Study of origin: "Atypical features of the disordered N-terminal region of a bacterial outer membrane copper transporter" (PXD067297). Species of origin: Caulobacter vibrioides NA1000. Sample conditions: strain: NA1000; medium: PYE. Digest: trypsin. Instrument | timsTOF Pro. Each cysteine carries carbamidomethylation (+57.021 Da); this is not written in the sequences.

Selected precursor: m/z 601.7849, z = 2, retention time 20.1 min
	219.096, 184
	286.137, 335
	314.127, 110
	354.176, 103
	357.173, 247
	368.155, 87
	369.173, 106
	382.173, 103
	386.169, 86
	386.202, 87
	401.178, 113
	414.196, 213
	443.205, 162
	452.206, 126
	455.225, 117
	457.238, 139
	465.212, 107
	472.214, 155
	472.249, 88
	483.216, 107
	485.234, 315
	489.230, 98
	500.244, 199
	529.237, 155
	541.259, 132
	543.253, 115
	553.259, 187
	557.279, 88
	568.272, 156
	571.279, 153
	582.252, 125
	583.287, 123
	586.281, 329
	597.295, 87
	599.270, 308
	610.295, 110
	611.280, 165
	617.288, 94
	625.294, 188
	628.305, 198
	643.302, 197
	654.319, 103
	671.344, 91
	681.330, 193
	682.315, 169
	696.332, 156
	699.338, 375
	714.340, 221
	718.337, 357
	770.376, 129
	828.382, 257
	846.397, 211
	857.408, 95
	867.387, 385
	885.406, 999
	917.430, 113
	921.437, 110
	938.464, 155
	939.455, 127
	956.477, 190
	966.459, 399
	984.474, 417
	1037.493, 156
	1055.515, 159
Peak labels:
- 386.20: a5
- 414.20: b5
- 457.24: a6
- 485.23: b6
- 489.23: y4
- 568.27: b7-H2O
- 586.28: b7
- 617.29: y6
- 625.29: b8-H2O
- 643.30: b8
- 696.33: b9-H2O
- 714.34: b9
- 718.34: y7
Top candidate: VAGADATGAENVQ
Estimated confidence: 0.85
Also possible: none of these (0.15)
Molecular formula: C48H79N15O21 | Explained intensity: 21% | Cleavages seen: 5 of 12 | From protein: Flagellar hook-associated protein 1 (flaN, A0A0H3C503) | Residues: 187-199 | Termini: one end was not made by the enzyme | Order not shown by the fragments: V1-D5, E10-Q13